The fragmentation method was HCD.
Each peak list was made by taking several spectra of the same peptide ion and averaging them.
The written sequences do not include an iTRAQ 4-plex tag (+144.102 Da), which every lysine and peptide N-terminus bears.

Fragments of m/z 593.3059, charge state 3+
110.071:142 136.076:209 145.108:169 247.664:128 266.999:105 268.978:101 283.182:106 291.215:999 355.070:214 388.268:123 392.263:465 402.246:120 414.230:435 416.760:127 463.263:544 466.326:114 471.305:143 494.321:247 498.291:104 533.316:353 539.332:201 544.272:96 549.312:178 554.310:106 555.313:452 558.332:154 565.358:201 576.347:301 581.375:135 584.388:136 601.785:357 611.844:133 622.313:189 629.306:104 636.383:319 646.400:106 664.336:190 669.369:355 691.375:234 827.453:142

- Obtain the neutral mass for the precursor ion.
  Result 1776.896 Da; calc: (m/z − 1.00728) × 3.

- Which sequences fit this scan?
  IVHAFDMEDLGDK (99%)

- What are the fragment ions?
  110.071	immonium H
145.108	intact tag
247.664	b_3(2+)
283.182	b_4(2+)
291.215	y_1
414.230	b_6(2+)
463.263	y_3
466.326	a_3
494.321	b_3
544.272	b_8(2+)
558.332	y_4-18
565.358	b_4
576.347	y_4
601.785	b_9(2+)
691.375	y_5
827.453	b_6

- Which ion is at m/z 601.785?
  At m/z 601.785 the ion is b_9(2+), which denotes the first 9 residues (IVHAFDMED), charge 2+.

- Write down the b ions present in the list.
  b3, b4, b6, b8 and b9.

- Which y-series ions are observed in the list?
  y1, y3, y4 and y5.